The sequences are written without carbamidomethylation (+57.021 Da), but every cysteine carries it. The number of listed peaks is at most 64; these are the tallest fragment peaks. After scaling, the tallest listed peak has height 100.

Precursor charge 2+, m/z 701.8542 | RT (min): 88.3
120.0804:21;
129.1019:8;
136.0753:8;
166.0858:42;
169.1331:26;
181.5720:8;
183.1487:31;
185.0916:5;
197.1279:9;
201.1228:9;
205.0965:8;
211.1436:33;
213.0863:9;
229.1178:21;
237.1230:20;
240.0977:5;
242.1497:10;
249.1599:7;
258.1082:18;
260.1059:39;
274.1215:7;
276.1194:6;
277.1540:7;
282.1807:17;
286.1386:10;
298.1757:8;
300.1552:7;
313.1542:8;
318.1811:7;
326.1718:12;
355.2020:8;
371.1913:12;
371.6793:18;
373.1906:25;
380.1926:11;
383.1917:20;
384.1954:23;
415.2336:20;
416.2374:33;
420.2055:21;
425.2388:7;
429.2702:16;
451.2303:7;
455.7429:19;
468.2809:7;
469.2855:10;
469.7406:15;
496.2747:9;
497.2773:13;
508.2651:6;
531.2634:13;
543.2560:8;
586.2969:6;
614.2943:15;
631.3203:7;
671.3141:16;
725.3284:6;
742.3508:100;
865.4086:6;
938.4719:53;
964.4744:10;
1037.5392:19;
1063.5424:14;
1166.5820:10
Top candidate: APGGPAYQPVVEAF
Reliability: 98%
Runners-up: n/a
Modifications: none | Chemical formula: C66H95N15O19 | Theoretical neutral mass: 1401.6929 Da | Error: +0.7 ppm | Intensity explained: 35% | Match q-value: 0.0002 | From protein: Bifunctional coenzyme A synthase (COASY, Q13057) | Protein positions: 397-410 | Protein's organism: Homo sapiens | Measured neutral mass: 1401.694 Da | Stretches of unproven order: A1-P5, P9-V10
Peak annotations:
y1 +F: 166.0858
y2 +A: 237.1230
b5: 380.1926
b6 +A: 451.2303
b7 +Y: 614.2943
b8 +Q: 742.3508
b10 +PV: 938.4719
b11 +V: 1037.5392
b12 +E: 1166.5820
b8-NH3: 725.3284
a7: 586.2969
internal VEA: 300.1552
internal PVVE: 425.2388
internal PVVEA: 496.2747
internal PGGPAY: 543.2560
imm F: 120.0804
imm Y: 136.0753

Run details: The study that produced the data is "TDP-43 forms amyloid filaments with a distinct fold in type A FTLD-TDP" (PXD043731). The biological material was derived from Homo sapiens. Enzymatic digestion was performed using chymotrypsin. The measurements used Orbitrap Eclipse as the mass spectrometer and HCD for fragmentation.